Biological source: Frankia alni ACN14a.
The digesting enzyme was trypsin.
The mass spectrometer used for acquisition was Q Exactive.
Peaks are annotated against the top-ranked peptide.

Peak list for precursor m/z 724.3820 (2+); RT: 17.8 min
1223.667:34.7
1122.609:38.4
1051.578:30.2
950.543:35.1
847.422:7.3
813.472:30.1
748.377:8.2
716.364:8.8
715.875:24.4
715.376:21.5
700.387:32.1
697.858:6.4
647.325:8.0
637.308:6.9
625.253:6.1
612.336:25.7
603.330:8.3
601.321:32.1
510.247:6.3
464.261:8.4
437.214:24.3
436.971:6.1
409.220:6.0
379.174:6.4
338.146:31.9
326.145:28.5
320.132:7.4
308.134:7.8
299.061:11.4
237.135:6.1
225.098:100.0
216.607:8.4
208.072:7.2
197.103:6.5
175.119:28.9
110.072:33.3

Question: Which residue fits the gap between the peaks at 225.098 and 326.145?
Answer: Gap: 101.047 | Match: threonine (T) | Residue mass: 101.048

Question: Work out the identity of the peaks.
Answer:
ion	m/z
immonium H	110.072
y1	175.119
a2	197.103
b2	225.098
internal VH	237.135
b3-H2O	308.134
b3	326.145
b4-H2O	379.174
y4	464.261
y5	601.321
y11-H2O^2	603.330
y11^2	612.336
y6	700.387
parent-H2O^2	715.376
parent-NH3^2	715.875
b7	748.377
y7	813.472
y8	950.543
y9	1051.578
y10	1122.609
y11	1223.667

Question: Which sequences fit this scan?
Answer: SHTATHLVHAAFR (confidence 0.99)

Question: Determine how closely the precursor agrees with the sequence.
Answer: +1.0 ppm, based on a calculated m/z of 724.3813.